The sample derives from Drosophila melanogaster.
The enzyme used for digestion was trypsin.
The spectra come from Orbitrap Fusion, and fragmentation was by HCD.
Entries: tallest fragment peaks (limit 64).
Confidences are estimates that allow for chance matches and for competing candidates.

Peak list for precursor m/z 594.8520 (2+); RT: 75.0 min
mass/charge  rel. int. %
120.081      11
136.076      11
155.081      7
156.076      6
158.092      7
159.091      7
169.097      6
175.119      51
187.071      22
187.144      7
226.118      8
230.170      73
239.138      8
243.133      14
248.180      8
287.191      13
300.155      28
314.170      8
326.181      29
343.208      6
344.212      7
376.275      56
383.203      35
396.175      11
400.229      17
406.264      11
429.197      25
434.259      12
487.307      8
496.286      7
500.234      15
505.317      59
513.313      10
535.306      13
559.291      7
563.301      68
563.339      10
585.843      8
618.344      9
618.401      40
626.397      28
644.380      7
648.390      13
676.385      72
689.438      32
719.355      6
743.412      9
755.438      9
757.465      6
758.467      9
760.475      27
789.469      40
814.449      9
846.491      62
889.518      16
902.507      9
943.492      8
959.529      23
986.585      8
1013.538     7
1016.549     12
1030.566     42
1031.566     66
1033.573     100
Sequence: [TMT6plex]-GFELLGPAR [99%]
Modified residues: a TMT 6/10/11-plex tag on the N-terminus | Chemical formula: C52[13C]4H90N13[15N]O14 | Calculated mass: 1187.6865 Da | Error: +2.4 ppm | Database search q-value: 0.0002 | Protein match: Uncharacterized protein, isoform B (CT26106, A8JUX3) | Observed mass: 1187.689 Da | Order not shown by the fragments: P7-A8
Peaks accounted for:
120.081	imm F
158.092	y(1)-17
175.119	y(1)
226.118	internal-GPA
230.170	whole tag
287.191	b(1)
326.181	y(3)-17
343.208	y(3)
383.203	y(4)-17
400.229	y(4)
406.264	a(2)
434.259	b(2)
496.286	y(5)-17
513.313	y(5)
535.306	a(3)
563.301	b(3)
585.843	prec-18^2
626.397	y(6)
648.390	a(4)
676.385	b(4)
755.438	y(7)
789.469	b(5)
846.491	b(6)
902.507	y(8)